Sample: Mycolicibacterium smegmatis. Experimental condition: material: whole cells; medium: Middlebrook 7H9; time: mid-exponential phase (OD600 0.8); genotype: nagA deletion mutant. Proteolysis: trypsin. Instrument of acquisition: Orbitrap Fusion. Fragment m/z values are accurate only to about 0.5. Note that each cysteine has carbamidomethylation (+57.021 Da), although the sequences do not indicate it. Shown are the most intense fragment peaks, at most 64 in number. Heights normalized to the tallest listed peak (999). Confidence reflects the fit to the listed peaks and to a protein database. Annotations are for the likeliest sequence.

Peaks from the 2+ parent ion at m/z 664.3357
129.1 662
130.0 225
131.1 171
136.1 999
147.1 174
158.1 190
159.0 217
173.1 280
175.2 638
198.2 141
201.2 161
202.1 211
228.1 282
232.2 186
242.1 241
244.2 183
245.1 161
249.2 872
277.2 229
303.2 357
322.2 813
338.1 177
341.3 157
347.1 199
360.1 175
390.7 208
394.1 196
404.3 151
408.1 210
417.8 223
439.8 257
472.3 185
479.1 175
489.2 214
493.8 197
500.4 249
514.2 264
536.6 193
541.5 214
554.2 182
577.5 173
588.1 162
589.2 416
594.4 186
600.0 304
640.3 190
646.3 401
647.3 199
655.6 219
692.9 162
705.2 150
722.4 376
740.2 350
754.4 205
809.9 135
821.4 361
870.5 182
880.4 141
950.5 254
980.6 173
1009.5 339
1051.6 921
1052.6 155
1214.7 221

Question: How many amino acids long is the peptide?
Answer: Peptide length = 11 residues.

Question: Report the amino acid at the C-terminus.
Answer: The residue is arginine (R).

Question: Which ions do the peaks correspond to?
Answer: y1 +R (175.2), y2 +Y (338.1), y6 (722.4), y7 +V (821.4), y8 +E (950.5), y9 +T (1051.6), y10 +Y (1214.7), b2 +IY (277.2), a2 (249.2), precursor-H2O 2+ (655.6), immonium Y (136.1), y9 13C (1052.6)

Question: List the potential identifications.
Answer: IYTEVNNGVYR
Confidence: 0.99

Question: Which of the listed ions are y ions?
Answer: y1, y2, y6, y7, y8, y9 and y10.

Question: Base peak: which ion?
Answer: m/z 136.1 represents immonium Y, namely the immonium ion of tyrosine.

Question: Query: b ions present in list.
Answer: b2.